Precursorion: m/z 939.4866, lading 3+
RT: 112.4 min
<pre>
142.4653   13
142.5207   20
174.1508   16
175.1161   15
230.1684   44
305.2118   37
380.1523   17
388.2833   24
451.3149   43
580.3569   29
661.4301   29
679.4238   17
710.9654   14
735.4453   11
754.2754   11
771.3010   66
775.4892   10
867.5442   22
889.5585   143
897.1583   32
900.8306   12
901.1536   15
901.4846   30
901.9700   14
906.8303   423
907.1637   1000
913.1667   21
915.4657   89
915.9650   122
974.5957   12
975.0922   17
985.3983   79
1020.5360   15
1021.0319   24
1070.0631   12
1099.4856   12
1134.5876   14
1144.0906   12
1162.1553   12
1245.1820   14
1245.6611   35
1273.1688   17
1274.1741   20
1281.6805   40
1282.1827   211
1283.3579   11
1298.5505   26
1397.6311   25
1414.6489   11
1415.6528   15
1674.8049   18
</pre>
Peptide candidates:
#1 (+42.01)-S(+79.97)REMQDVDLAEVK(+304.21)PLVEK(+304.21) | 99%
Modifications: acetylation on the N-terminus, phosphorylation on S1, a TMTpro tag on K13 and a TMTpro tag on K18; Molecular formula: C107[13C]14H205N26[15N]4O41PS; Matched intensity: 76%; Protein match: Protein NDRG1 (NDRG1, Q92597); Residues: 2-19; Protein's organism: Homo sapiens; Observed mass: 2815.438 Da; Stretches of unproven order: S1-D6, V7-D8, L9-A10, P14-L15
Fragment ions: 305.2118 [intact tag] | 451.3149 [y1] | 580.3569 [y2] | 661.4301 [y6++] | 679.4238 [y3] | 710.9654 [y7++] | 771.3010 [b6-H3PO4] | 775.4892 [y8++] | 867.5442 [y10++] | 889.5585 [y5] | 906.8303 [precursor-H3PO4+++] | 907.1637 [precursor-H3PO4+++ 13C] | 915.4657 [b13-H3PO4++] | 915.9650 [b13-H3PO4++ 13C] | 974.5957 [y12++] | 975.0922 [y12++ 13C] | 985.3983 [b8-H3PO4] | 1020.5360 [b15-H3PO4++] | 1021.0319 [b15-H3PO4++ 13C] | 1070.0631 [b16-H3PO4++] | 1134.5876 [b17-H3PO4++] | 1298.5505 [b11-H3PO4] | 1397.6311 [b12-H3PO4]

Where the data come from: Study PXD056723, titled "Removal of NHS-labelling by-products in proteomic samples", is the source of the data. Organisms in this study: Homo sapiens and Bos taurus. Sample conditions: strain: Expi293; material: cell line tryptic peptides; treatment: pooled quench conditions; extract: phosphopeptide enriched (Zr IMAC); pooled channels: Tris, hydroxylamine, methylamine quench. The protease here was trypsin. Acquisition: HCD on Orbitrap Ascend.